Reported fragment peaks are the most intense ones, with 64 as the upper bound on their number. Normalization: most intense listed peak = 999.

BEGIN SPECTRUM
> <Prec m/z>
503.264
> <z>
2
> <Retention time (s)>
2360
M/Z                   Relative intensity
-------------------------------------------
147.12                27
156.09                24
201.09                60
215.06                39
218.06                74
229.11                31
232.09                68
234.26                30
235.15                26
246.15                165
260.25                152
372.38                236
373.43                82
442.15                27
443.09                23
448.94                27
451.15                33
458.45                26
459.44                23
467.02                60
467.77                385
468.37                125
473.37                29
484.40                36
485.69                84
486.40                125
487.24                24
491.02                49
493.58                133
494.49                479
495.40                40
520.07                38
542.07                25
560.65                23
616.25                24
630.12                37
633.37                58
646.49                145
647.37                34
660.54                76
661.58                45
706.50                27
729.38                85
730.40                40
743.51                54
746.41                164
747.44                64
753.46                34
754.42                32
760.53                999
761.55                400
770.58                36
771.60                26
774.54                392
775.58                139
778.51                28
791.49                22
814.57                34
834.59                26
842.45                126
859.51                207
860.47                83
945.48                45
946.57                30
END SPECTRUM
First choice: AC[+71.0371]NC[+57.0215]LLLK
Match confidence: 90%
Bonds covered: 7 of 7
Measured neutral mass: 1004.513 Da
Residues whose order the peaks leave open: none
Peak identities: y6+ at 760.53 | parent-H2O++ at 494.49 | y6+ isotope at 761.55 | y7++ at 467.77 | b7+ at 859.51 | b2+ at 246.15 | b6+ at 746.41 | y2+ at 260.25 | y5+ at 646.49 | b7-NH3+ at 842.45 | y4+ at 486.40 | b6-NH3+ at 729.38 | b7+ isotope at 860.47 | b6+ isotope at 747.44 | b5+ at 633.37 | y6-NH3+ at 743.51 | b6-NH3+ isotope at 730.40 | y5+ isotope at 647.37 | y1+ at 147.12 | y4+ isotope at 487.24 | b5-NH3+ at 616.25

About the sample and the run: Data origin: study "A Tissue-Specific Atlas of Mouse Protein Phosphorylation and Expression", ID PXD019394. Organism(s): Mus musculus. Sample details: run type: fraction series; material: brain; extract: whole proteome, in-gel tryptic digest; fraction: 8. The protease used was trypsin. Tandem mass spectra were obtained on LTQ Orbitrap by means of CID fragmentation. Fragments were measured at unit resolution, so match them within 0.5 m/z.